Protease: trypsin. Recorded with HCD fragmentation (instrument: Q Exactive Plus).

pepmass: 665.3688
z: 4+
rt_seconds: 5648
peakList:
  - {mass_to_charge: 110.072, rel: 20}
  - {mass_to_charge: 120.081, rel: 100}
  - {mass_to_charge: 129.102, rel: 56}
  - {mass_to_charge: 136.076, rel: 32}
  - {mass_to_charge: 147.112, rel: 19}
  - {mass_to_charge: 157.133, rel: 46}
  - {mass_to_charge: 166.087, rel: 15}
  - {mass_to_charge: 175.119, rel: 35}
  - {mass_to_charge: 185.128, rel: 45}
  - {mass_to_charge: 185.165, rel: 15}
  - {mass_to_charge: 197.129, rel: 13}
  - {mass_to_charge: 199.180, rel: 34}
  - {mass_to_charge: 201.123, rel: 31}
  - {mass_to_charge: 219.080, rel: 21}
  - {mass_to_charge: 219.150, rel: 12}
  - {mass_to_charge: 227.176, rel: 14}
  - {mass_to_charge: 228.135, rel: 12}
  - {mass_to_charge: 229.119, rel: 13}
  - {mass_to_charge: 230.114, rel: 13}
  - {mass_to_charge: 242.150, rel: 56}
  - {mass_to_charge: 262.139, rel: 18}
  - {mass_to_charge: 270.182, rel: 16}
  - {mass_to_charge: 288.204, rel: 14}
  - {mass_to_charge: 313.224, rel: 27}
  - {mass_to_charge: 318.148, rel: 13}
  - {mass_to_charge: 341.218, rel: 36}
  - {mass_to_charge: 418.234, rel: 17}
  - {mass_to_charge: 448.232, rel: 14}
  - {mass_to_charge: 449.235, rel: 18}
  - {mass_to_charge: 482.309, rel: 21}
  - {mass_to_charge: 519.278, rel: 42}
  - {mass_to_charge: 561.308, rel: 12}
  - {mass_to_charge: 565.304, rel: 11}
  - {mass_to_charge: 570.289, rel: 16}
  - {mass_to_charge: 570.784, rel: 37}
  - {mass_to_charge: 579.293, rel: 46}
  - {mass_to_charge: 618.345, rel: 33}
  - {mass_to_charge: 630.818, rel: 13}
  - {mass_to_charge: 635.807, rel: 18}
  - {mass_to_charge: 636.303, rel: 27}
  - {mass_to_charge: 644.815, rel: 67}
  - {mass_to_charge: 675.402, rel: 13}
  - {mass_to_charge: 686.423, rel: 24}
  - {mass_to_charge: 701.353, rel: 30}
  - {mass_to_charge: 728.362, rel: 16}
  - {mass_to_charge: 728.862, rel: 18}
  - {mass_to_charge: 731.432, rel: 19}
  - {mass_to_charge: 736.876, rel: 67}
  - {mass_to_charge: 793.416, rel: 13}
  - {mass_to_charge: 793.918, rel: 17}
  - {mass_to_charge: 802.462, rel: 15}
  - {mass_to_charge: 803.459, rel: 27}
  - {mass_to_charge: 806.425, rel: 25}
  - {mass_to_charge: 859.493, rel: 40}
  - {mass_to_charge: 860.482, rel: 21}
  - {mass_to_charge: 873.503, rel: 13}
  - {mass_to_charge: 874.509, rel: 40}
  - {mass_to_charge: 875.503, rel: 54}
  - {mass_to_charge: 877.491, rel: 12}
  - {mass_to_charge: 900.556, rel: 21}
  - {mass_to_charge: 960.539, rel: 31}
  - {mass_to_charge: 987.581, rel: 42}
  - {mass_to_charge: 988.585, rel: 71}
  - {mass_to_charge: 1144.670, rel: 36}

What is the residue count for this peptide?
It has 25 residues.

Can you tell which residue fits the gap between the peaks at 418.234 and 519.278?
The interval measures 101.044 and matches threonine (T), residue mass 101.048.

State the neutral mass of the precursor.
The calculation (m/z − 1.00728) × 4 returns 2657.446 Da.

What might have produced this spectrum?
1) QLLHNHQATNMIALLTGALVTGVDK (prob. 0.99)

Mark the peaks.
y1 (147.112) | y2 (262.139) | y4 (418.234) | y5 (519.278) | y6 (618.345) | y7 (731.432) | y8 (802.462) | y9 (859.493) | y10 (960.539) | y23+++ (806.425) | b2 (242.150) | b10++ (579.293) | b11++ (644.815) | b12++ (701.353) | b13++ (736.876) | b14++ (793.416) | y1-H2O (129.102) | b10-H2O++ (570.289) | b10-NH3++ (570.784) | b11-H2O++ (635.807) | b11-NH3++ (636.303) | b13-NH3++ (728.362) | internal TGA (230.114) | internal GALV (341.218) | imm H (110.072) | b13-NH3++ isotope (728.862) | b14++ isotope (793.918)